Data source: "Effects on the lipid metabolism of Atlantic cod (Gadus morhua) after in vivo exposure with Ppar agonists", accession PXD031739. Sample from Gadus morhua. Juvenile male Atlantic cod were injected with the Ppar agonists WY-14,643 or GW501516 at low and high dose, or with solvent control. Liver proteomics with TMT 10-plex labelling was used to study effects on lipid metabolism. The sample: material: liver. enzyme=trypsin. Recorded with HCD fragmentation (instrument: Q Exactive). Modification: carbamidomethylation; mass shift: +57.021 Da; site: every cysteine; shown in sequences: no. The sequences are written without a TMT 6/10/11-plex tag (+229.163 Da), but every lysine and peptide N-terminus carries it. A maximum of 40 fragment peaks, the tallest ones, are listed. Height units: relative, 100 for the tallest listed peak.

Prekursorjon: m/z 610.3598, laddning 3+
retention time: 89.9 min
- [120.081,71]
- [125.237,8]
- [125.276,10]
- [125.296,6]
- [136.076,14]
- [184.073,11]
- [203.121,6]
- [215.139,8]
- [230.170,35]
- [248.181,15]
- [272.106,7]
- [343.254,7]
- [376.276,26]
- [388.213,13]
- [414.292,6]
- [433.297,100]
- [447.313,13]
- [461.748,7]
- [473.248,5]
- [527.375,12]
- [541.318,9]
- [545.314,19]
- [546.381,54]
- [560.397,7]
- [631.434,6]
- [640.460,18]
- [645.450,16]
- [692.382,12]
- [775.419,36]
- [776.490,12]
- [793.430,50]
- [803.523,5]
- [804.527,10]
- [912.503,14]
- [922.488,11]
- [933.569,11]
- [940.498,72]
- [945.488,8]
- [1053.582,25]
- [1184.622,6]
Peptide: LSDFTFIMVLGK
How sure: confident, 99%
Alternatives: none
Formula: C81[13C]8H143N15[15N]2O21S
Precursor error: +0.1 ppm
Explained intensity: 73%
Bonds covered: 10 of 11
Observed mass: 1828.058 Da
Order not shown by the fragments: S2-D3
Fragment annotation: {"y1": 376.276, "y2": 433.297, "y3": 546.381, "y4": 645.450, "y5": 776.490, "b1": 343.254, "b3": 545.314, "b4": 692.382, "b5": 793.430, "b6": 940.498, "b7": 1053.582, "b8": 1184.622, "b5-18": 775.419, "b6-18": 922.488, "a6": 912.503, "immonium F": 120.081, "whole tag": 230.170}